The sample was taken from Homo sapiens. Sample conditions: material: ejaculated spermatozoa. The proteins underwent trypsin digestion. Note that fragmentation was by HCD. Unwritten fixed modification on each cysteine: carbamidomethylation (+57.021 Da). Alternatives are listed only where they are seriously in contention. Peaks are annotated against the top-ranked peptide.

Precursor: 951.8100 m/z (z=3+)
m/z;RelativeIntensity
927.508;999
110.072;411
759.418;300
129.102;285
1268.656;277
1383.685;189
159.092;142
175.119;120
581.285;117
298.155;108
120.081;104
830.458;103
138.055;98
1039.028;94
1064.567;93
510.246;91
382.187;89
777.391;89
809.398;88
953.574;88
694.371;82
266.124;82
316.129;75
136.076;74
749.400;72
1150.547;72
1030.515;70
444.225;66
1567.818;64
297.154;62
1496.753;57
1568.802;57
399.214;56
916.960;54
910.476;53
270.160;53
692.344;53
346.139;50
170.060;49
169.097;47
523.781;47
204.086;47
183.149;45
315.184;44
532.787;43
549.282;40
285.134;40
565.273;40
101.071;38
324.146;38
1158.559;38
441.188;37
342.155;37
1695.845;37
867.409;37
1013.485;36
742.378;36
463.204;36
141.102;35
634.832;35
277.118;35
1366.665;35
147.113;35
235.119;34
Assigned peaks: y1+ = 175.119 | y4+ = 549.282 | y6+ = 759.418 | y7+ = 830.458 | y8+ = 927.508 | y9+ = 1064.567 | y9++ = 532.787 | y11+ = 1268.656 | y11++ = 634.832 | y12+ = 1383.685 | y12++ = 692.344 | y13+ = 1496.753 | y14+ = 1567.818 | y16++ = 916.960 | y18++ = 1039.028 | b2+ = 315.184 | b3+ = 444.225 | b6+ = 777.391 | y8-NH3+ = 910.476 | y9-H2O++ = 523.781 | y12-NH3+ = 1366.665 | y18-NH3++ = 1030.515 | b2-NH3+ = 298.155 | a6+ = 749.400 | internal-PA-CO = 141.102 | internal-PA = 169.097 | internal-HP = 235.119 | internal-HQ = 266.124 | internal-EF = 277.118 | internal-FH = 285.134 | internal-WE = 316.129 | internal-GFH = 342.155 | internal-PFH = 382.187 | internal-PFHQ = 510.246 | internal-PFHQA = 581.285 | internal-PFHQAL = 694.371 | immonium Q = 101.071 | immonium H = 110.072 | immonium F = 120.081 | immonium W = 159.092
Likeliest peptide: KWEFSVPFHQALN(+0.98)GFHPAPLCTIR (strong)
Modifications: deamidation on N13; Elemental formula: C134H193N35O33S; Calculated mass: 2852.4221 Da; Share of listed intensity explained: 75%; Taxon: Homo sapiens; Measured neutral mass: 2852.408 Da